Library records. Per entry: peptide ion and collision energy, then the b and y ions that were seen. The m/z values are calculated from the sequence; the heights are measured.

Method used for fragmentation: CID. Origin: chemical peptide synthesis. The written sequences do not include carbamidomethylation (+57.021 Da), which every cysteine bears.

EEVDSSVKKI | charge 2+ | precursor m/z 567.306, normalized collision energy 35
259.092 21 b2
260.197 35 y2
287.700 1 y5^2
331.216 18 y6^2
358.161 4 b3
388.292 26 y3
388.729 26 y7^2
438.263 50 y8^2
473.188 17 b4
487.360 9 y4
501.759 93 b9^2
502.785 29 y9^2
574.392 11 y5
647.252 2 b6
661.424 100 y6
746.320 7 b7
776.451 48 y7
874.415 5 b8
875.520 41 y8
1002.510 14 b9
1004.562 1 y9

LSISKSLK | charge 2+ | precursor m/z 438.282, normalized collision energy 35
147.113 20 y1
201.123 63 b2
238.166 1 y4^2
260.197 12 y2
265.171 5 b5^2
281.682 4 y5^2
314.207 6 b3
338.224 42 y6^2
347.229 29 y3
365.229 6 b7^2
381.740 99 y7^2
401.239 15 b4
475.324 18 y4
529.334 8 b5
562.356 67 y5
616.366 66 b6
675.440 100 y6
729.451 22 b7
762.472 54 y7

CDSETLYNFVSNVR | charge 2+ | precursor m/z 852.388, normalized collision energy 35
274.187 4 y2
276.065 5 b2
363.097 5 b3
388.230 13 y3
475.262 76 y4
492.139 10 b4
499.756 1 y8^2
556.298 2 y9^2
574.331 32 y5
593.187 7 b5
606.822 1 y10^2
671.344 5 y11^2
706.271 27 b6
714.859 2 y12^2
721.399 35 y6
772.373 1 y13^2
835.442 79 y7
869.335 13 b7
983.378 10 b8
998.505 100 y8
1111.589 36 y9
1130.446 15 b9
1212.637 45 y10
1229.514 36 b10
1316.546 8 b11
1341.680 7 y11
1428.712 9 y12
1430.589 6 b12
1529.658 11 b13
1543.739 1 y13

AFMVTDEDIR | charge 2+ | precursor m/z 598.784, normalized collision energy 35
175.119 2 y1
219.113 15 b2
288.203 13 y2
324.153 1 y5^2
350.153 33 b3
374.677 1 y6^2
403.230 6 y3
424.211 1 y7^2
449.222 35 b4
489.732 43 y8^2
532.273 17 y4
550.269 15 b5
563.266 4 y9^2
647.299 31 y5
665.296 4 b6
748.347 100 y6
794.339 4 b7
847.416 56 y7
909.366 12 b8
978.456 45 y8
1022.450 7 b9

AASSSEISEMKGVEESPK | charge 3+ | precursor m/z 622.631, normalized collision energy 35
230.114 1 b3
244.166 1 y2
295.145 1 y5^2
317.146 1 b4
331.198 1 y3
373.190 1 y7^2
404.178 1 b5
437.237 1 y8^2
460.240 2 y4
502.758 5 y9^2
533.220 1 b6
561.261 2 b11^2
567.279 9 y10^2
589.283 3 y5
610.795 29 y11^2
639.306 1 b13^2
646.304 2 b7
667.337 5 y12^2
688.351 1 y6
703.827 1 b14^2
731.858 8 y13^2
733.336 3 b8
745.373 3 y7
768.348 1 b15^2
775.374 17 y14^2
811.864 2 b16^2
818.890 16 y15^2
860.391 1 b17^2
862.379 100 b9
862.406 100 y16^2
873.468 1 y8
897.925 4 y17^2
993.419 1 b10
1004.508 1 y9
1133.551 1 y10
1178.536 1 b12
1220.583 1 y11

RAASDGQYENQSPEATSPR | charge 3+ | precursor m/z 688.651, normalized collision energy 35
228.146 1 b2
266.148 2 y5^2
272.172 12 y2
299.183 2 b3
359.204 28 y3
379.196 42 y7^2
386.215 4 b4
422.712 15 y8^2
425.196 7 b8^2
460.251 18 y4
489.717 11 b9^2
501.242 7 b5
531.289 19 y5
543.762 12 y10^2
546.739 12 b10^2
558.263 8 b6
608.284 11 y11^2
610.768 62 b11^2
654.284 100 b12^2
660.331 16 y6
686.322 1 b7
702.811 3 b13^2
753.845 3 y13^2
757.384 90 y7
767.332 8 b14^2
782.355 5 y14^2
802.850 21 b15^2
839.869 3 y15^2
844.416 77 y8
849.385 12 b8
883.385 2 y16^2
896.890 11 b17^2
918.903 5 y17^2
945.417 3 b18^2
972.474 6 y9
978.428 10 b9
1086.517 10 y10
1092.470 7 b10
1215.560 2 y11
1220.529 5 b11
1307.561 9 b12
1404.614 1 b13

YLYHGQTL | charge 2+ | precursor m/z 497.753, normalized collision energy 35
233.150 43 y2
277.155 30 b2
278.148 3 y5^2
289.142 1 b4^2
359.680 2 y6^2
361.208 2 y3
381.682 3 b6^2
416.222 2 y7^2
418.230 37 y4
432.206 40 b7^2
440.218 8 b3
555.289 6 y5
577.277 11 b4
634.298 3 b5
718.352 85 y6
762.357 100 b6
831.436 6 y7
863.405 51 b7

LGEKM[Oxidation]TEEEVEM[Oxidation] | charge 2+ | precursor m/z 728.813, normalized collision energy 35
295.096 23 y2
300.155 1 b3
394.164 13 y3
403.192 1 b7^2
428.250 2 b4
467.713 1 b8^2
523.207 12 y4
532.234 10 b9^2
575.286 5 b5
579.239 1 y9^2
581.768 13 b10^2
643.760 2 y10^2
646.290 22 b11^2
652.249 11 y5
672.271 2 y11^2
676.333 8 b6
781.292 4 y6
805.376 23 b7
882.340 4 y7
934.419 29 b8
1029.375 3 y8
1063.461 39 b9
1157.470 4 y9
1162.530 100 b10
1286.513 1 y10
1291.572 48 b11
1343.534 1 y11

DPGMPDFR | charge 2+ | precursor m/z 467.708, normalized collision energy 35
175.119 1 y1
213.087 5 b2
267.637 5 y4^2
270.108 17 b3
322.187 27 y2
333.157 1 y5^2
361.668 1 y6^2
401.149 50 b4
410.195 11 y7^2
437.214 1 y3
498.202 1 b5
534.267 100 y4
613.229 15 b6
665.308 4 y5
722.329 10 y6
760.297 1 b7
819.382 1 y7

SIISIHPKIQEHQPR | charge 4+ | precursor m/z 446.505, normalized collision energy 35
175.119 1 y1
200.619 1 y3^2
201.123 4 b2
269.148 1 y4^2
272.172 1 y2
303.163 1 y7^3
314.207 1 b3
326.195 1 b6^2
333.670 1 y5^2
345.861 1 y8^3
373.229 1 b10^3
374.721 1 b7^2
378.212 1 y9^3
397.699 1 y6^2
400.230 1 y3
401.239 1 b4
416.243 1 b11^3
423.899 1 y10^3
438.769 1 b8^2
454.241 1 y7^2
461.593 1 y11^3
461.930 1 b12^3
490.604 9 y12^3
495.311 1 b9^2
504.616 1 b13^3
514.324 1 b5
518.288 1 y8^2
528.299 100 y13^3
537.289 1 y4
559.340 1 b10^2
565.993 1 y14^3
566.815 1 y9^2
623.861 1 b11^2
635.344 1 y10^2
651.382 1 b6
666.332 1 y5
691.886 1 y11^2
692.391 1 b12^2
735.402 1 y12^2
791.944 1 y13^2
794.390 1 y6
848.486 1 y14^2
907.474 1 y7
1035.569 1 y8